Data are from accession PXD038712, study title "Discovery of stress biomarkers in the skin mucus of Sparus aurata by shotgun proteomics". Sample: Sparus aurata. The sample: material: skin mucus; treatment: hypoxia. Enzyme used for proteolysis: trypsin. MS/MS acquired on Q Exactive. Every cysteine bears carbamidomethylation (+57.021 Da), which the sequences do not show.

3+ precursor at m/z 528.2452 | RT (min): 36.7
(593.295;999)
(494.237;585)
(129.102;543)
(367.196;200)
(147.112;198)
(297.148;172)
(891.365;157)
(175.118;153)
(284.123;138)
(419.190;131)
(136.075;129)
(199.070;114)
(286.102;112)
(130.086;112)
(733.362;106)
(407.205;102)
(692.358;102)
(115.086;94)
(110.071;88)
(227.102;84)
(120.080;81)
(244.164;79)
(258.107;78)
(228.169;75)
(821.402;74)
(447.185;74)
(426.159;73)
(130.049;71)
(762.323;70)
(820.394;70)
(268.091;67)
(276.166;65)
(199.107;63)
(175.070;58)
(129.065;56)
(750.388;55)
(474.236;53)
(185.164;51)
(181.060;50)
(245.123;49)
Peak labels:
147.112  y(1)
367.196  y(3)
593.295  y(5)
297.148  y(5)²⁺
692.358  y(6)
821.402  y(7)
228.169  b(2)
474.236  b(4)
762.323  b(6)
891.365  b(7)
129.102  y(1)-H2O
130.086  y(1)-NH3
199.107  int PE-CO
227.102  int PE
258.107  int QE
284.123  int PEG
447.185  int PEGY
136.075  immonium Y
Candidates, best first:
1. VKMDCQEVPEGYK | high, 99%
Chemical formula: C67H107N17O23S2 | Mass error: -1.9 ppm | Matched intensity: 59% | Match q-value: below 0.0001 | From protein: Filamin B (FLNB, A0A671XTP3) | Location: 2445-2457 | Precursor neutral mass: 1581.714 Da